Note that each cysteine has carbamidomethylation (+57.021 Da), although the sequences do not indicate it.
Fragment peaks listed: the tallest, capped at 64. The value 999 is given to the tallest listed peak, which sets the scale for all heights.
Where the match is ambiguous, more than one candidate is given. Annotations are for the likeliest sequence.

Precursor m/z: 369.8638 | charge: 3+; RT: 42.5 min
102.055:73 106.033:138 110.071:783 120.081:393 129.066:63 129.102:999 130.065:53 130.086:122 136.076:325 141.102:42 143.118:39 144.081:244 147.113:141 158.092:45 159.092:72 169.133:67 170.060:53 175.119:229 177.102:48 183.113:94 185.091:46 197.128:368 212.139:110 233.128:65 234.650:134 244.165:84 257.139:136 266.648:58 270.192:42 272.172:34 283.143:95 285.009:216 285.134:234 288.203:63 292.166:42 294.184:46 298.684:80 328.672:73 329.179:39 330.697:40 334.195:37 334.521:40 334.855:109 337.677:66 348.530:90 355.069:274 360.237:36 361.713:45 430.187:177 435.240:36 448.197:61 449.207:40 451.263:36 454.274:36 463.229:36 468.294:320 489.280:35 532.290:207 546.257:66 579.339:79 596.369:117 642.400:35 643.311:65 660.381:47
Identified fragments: H immonium (110.07) | F immonium (120.08) | Y immonium (136.08) | y1-NH3 (158.09) | y1 (175.12) | y4-CH4SO 2+ (234.65) | a2 (257.14) | y4 2+ (266.65) | y2-H2O (270.19) | b2 (285.13) | y2 (288.20) | y5 2+ (330.70) | p-CH4SO 3+ (348.53) | b3-H2O (430.19) | y3 (435.24) | b3 (448.20) | y4-CH4SO (468.29) | y4 (532.29) | y5 (660.38)
Plausible peptides:
1. HFYKPM(+15.99)LR [0.99]
Formula: C52H78N14O11S
Calculated monoisotopic mass: 1106.5695 Da
Cleavages seen: 6 of 7
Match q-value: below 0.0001
Organism: Mus musculus
Measured neutral mass: 1106.570 Da
Residues whose order the peaks leave open: H1-F2

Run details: Taxon: Mus musculus. Conditions of this sample: genotype: wild type; material: lung; extract: integral membrane fraction (carbonate-extracted); time: adult. The proteins were cleaved with trypsin.